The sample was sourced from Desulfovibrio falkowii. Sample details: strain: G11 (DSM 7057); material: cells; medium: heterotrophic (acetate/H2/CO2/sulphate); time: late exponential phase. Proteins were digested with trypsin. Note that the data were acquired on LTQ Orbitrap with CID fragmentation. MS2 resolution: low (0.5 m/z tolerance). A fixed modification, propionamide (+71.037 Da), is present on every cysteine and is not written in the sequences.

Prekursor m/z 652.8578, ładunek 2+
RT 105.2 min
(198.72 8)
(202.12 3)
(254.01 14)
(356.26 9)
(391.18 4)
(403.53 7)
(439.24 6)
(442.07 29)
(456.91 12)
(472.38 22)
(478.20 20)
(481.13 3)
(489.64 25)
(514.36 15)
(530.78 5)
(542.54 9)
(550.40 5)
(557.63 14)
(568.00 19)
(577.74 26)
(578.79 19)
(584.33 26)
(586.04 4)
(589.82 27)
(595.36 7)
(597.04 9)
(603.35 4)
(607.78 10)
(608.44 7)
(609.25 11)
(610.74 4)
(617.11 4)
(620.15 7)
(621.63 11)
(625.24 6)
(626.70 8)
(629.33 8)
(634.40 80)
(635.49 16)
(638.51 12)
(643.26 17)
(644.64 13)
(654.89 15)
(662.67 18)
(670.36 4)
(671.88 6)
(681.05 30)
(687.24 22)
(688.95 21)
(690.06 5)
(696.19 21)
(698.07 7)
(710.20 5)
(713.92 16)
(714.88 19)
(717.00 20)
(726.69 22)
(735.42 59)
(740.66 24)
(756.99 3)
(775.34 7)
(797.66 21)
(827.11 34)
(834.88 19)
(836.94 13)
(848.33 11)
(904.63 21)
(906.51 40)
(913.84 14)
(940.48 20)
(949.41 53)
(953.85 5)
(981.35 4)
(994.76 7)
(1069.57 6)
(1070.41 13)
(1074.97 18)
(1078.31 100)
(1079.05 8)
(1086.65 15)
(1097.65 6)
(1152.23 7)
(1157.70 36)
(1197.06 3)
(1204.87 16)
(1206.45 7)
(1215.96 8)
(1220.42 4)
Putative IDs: {"IIEDVQEIFAK": 0.99}
Chemical formula: C60H97N13O19
Theoretical neutral mass: 1303.7024 Da
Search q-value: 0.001
Organism: Desulfovibrio falkowii
Neutral mass: 1303.701 Da
Identified fragments: y9 1078.31, y6 735.42, y8 949.41, b7 827.11, b8 940.48, y4 478.20, b9-NH3 1070.41, b3 356.26, b9-H2O 1069.57, a6 670.36